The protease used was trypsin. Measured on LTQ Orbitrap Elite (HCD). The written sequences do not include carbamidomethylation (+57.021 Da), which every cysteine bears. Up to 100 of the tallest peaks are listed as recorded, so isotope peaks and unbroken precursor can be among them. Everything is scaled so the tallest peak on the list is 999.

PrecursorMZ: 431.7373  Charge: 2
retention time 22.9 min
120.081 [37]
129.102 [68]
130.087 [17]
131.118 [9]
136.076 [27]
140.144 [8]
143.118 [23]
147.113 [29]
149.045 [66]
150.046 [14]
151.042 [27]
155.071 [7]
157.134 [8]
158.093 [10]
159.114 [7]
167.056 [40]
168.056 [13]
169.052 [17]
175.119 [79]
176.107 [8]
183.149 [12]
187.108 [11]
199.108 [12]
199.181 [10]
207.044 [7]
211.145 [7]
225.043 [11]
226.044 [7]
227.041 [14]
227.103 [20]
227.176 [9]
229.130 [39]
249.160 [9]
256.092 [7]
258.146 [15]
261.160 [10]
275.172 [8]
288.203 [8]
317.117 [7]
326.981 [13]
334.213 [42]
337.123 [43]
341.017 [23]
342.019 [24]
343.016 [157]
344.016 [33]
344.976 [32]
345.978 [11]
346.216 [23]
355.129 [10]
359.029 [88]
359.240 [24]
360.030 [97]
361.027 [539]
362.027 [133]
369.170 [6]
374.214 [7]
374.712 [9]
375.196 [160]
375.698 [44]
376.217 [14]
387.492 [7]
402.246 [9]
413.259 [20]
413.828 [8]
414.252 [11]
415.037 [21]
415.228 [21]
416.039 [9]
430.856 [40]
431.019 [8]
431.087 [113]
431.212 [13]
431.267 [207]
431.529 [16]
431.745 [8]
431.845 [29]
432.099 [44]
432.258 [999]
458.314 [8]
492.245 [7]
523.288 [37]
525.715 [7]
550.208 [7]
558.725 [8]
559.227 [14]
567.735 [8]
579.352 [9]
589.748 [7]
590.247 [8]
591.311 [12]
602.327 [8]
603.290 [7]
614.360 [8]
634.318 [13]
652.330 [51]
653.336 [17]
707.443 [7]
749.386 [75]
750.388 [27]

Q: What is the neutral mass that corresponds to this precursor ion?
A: The neutral mass is 861.460 Da, from (m/z − 1.00728) × 2.

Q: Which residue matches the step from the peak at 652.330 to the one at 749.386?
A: The two peaks differ by 97.056; this matches proline (P), residue mass 97.053.

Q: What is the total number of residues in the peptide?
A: A total of 7 residues.

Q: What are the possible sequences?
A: LPEFTQK
Match confidence: 98%
Next best: n/a

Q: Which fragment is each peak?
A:
120.08	imm(F)
129.10	y1-H2O
130.09	y1-NH3
147.11	y1
183.15	a2
211.15	b2
258.15	y2-NH3
275.17	y2
375.20	y6^2
375.70	y6^2+i
376.22	y3
523.29	y4
634.32	y5-H2O
652.33	y5
653.34	y5+i
749.39	y6
750.39	y6+i